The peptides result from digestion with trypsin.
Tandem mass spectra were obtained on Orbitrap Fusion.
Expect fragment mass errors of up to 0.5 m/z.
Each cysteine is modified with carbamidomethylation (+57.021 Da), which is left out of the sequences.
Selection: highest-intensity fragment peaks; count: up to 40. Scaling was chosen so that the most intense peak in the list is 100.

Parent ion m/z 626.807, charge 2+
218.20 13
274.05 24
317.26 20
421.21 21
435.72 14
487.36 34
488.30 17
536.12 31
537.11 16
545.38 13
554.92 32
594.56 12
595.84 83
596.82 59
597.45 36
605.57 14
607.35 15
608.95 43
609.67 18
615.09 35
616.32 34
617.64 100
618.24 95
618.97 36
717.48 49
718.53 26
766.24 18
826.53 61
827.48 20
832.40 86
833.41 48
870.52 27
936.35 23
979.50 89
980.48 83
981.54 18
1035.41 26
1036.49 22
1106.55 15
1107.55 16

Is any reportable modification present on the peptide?
No, none.

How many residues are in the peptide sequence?
Peptide length = 12 residues.

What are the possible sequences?
SGEFDTEGLVAK (near certain, 99%)

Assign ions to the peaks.
218.20 [y_2], 274.05 [b_3], 317.26 [y_3], 421.21 [b_4], 487.36 [y_5], 536.12 [b_5], 554.92 [y_10²⁺], 616.32 [y_6], 617.64 [precursor-H2O²⁺], 717.48 [y_7], 718.53 [y_7 M+1], 766.24 [b_7], 832.40 [y_8], 833.41 [y_8 M+1], 936.35 [b_9], 979.50 [y_9], 1035.41 [b_10], 1106.55 [b_11]

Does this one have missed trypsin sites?
None were missed.

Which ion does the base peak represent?
m/z 617.64 is labelled precursor-H2O²⁺, which refers to the whole peptide after loss of water.

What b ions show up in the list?
b3, b4, b5, b7, b9, b10 and b11.

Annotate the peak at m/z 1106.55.
The m/z 1106.55 peak is b_11, meaning the first 11 residues (SGEFDTEGLVA), charge 1+.